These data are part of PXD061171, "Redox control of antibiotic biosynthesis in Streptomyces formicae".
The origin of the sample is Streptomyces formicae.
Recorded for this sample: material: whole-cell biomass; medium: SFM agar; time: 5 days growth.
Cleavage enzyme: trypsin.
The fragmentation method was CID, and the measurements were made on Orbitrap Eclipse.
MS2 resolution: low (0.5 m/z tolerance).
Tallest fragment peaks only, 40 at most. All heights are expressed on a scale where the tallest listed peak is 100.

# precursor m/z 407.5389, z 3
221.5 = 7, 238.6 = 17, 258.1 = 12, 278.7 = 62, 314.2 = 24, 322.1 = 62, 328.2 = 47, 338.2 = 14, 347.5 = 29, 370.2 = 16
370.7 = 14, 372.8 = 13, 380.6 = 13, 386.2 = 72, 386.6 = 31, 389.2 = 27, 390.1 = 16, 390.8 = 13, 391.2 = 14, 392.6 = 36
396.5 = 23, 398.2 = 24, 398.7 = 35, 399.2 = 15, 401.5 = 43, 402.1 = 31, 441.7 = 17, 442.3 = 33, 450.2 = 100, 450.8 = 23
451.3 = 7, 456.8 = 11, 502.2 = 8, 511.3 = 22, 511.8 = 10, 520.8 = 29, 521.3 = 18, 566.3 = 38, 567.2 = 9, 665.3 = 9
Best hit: [TMTpro]-HNVEDM[Oxidation]R
P(correct): 0.99
Formula: C43[13C]7H82N14[15N]2O17S
Precursor error: +0.7 ppm
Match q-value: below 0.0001
From protein: Phenylalanine--tRNA ligase alpha subunit (pheS, A0ABY3WU66)
Position in protein: 361-367
Protein's organism: Streptomyces formicae
Observed mass: 1219.595 Da
Order taken from the database: M6-R7
Ion assignments: 221.5 is b1++; 278.7 is b2++; 322.1 is y2; 328.2 is b3++; 392.6 is b4++; 442.3 is b1; 450.2 is b5++; 566.3 is y4; 567.2 is y4 isotope; 665.3 is y5